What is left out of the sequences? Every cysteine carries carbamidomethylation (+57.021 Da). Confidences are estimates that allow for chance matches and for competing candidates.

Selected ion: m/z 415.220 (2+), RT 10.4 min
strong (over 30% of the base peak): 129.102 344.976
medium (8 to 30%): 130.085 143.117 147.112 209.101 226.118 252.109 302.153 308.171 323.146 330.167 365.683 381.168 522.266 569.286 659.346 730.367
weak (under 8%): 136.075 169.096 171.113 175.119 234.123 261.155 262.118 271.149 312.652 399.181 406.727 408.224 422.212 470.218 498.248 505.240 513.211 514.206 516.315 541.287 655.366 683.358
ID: VAHNFNK 99%
Modified residues: none | Share of listed intensity explained: 49% | Cleavages seen: 6 of 6 | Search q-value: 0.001 | Observed mass: 828.425 Da | Peptide ends: one end was not made by the enzyme
Interpreted peaks: 129.102 y1-H2O; 330.167 y5(2+); 147.112 y1; 130.085 y1-NH3; 522.266 y4; 143.117 a2; 365.683 y6(2+); 308.171 b3; 323.146 internal-AHN; 569.286 b5; 730.367 y6; 261.155 y2; 408.224 y3; 422.212 b4; 171.113 b2; 505.240 y4-NH3; 541.287 a5

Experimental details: Material from Mus musculus was analysed. The sample: material: liver; extract: carbamyl-lysine peptide immunoenrichment. The peptides come from proteins digested with trypsin. Fragment spectra were generated by HCD and measured on Orbitrap Fusion Lumos.